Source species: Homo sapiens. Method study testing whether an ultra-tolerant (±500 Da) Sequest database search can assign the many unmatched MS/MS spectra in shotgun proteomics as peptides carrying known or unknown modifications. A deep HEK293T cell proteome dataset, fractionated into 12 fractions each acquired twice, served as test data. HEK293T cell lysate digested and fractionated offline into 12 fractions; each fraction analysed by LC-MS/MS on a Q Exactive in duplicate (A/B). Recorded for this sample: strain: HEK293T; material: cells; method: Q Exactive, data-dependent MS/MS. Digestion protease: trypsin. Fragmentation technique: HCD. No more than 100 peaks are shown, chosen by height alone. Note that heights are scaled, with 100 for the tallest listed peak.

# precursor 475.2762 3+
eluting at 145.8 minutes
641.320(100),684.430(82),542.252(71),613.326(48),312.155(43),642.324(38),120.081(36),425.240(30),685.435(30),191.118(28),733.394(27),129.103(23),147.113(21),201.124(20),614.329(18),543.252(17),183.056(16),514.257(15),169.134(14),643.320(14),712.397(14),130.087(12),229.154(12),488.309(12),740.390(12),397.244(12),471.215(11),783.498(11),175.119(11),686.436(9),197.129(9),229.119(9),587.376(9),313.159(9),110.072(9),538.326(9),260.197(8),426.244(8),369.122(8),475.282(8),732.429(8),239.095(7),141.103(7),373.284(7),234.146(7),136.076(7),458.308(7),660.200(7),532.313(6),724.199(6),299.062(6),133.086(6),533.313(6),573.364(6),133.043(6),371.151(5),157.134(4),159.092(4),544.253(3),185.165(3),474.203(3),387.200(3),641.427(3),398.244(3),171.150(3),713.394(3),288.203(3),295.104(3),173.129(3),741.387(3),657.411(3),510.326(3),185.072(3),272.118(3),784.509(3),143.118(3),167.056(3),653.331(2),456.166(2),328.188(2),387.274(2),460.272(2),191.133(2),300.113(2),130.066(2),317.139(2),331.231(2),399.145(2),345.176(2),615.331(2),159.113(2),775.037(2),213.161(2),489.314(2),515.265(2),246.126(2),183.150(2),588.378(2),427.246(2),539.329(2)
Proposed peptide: RC(+57.02)PGAVVPVDLLK (0.99)
Modified residues: carbamidomethylation on C2 | Chemical formula: C63H110N18O17S | Precursor mass error: +3.6 ppm | Explained intensity: 67% | Cleavages seen: 10 of 12 | Protein's organism: Homo sapiens | Neutral mass: 1422.807 Da
Assigned peaks: b_6 at 641.320 | y_6 at 684.430 | b_5 at 542.252 | a_6 at 613.326 | b_6-H2O²⁺ at 312.155 | b_6+i at 642.324 | int PVDL at 425.240 | y_6+i at 685.435 | y_1-H2O at 129.103 | y_1 at 147.113 | int DL-CO at 201.124 | a_6+i at 614.329 | b_5+i at 543.252 | a_5 at 514.257 | int VP-CO at 169.134 | a_7 at 712.397 | y_1-NH3 at 130.087 | y_4 at 488.309 | b_7 at 740.390 | b_4 at 471.215 | y_7 at 783.498 | y_6+2i at 686.436 | int VP at 197.129 | int DL at 229.119 | y_5 at 587.376 | int PVDLL at 538.326 | y_2 at 260.197 | int PVDL+i at 426.244 | y_3 at 373.284 | imm. C(cam) at 133.043 | b_5+2i at 544.253 | a_7+i at 713.394 | b_7+i at 741.387 | int VDL at 328.188 | b_2-NH3 at 300.113 | b_2 at 317.139 | a_6+2i at 615.331 | y_4+i at 489.314 | a_5+i at 515.265 | y_5+i at 588.378 | int PVDL+2i at 427.246 | int PVDLL+i at 539.329